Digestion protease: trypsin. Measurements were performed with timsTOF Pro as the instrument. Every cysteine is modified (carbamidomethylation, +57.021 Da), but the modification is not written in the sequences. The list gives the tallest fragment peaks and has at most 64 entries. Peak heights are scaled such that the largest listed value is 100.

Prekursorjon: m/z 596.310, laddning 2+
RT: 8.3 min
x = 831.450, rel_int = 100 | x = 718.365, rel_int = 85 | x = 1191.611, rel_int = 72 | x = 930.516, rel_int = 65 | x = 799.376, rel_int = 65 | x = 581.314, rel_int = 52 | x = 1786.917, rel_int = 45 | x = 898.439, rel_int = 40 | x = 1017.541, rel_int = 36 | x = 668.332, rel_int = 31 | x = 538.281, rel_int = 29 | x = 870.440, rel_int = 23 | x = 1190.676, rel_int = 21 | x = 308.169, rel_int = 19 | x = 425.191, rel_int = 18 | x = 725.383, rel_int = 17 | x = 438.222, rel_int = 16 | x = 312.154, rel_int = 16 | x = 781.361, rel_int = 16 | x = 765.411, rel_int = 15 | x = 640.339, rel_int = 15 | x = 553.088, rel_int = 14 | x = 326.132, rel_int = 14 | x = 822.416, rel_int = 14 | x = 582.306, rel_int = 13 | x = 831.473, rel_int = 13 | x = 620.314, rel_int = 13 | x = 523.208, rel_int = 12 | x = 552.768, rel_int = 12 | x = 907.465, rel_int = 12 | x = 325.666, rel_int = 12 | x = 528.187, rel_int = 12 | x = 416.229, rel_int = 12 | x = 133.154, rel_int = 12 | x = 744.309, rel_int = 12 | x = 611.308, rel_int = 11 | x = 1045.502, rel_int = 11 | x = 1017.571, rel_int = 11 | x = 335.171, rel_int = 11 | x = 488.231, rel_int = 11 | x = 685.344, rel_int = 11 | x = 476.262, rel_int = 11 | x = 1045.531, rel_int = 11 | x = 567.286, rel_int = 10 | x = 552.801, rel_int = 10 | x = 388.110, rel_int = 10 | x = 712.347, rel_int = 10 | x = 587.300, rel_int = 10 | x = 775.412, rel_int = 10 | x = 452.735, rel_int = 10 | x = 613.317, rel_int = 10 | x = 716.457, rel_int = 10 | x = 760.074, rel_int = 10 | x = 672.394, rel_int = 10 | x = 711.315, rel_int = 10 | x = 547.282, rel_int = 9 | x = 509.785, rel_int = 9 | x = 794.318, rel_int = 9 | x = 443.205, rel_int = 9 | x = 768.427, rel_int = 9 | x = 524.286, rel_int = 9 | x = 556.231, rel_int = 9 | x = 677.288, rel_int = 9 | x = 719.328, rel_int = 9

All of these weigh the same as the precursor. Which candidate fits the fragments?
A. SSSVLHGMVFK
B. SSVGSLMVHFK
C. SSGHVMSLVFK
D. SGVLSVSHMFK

Answer: A, SSSVLHGMVFK. The b and y ions that match come to 13 for A, 4 for B, 5 for C and 4 for D.

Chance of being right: 99%
What each peak is: 308.169 is internal LHG | 325.666 is b7-18^2 | 416.229 is y7^2 | 425.191 is internal HGMV | 524.286 is y4 | 552.801 is y10^2 | 581.314 is y5 | 587.300 is precursor-18^2 | 611.308 is b6 | 640.339 is a7 | 668.332 is b7 | 718.365 is y6 | 781.361 is b8-18 | 799.376 is b8 | 831.450 is y7 | 870.440 is a9 | 898.439 is b9 | 930.516 is y8 | 1017.541 is y9 | 1045.502 is b10 | 1191.611 is precursor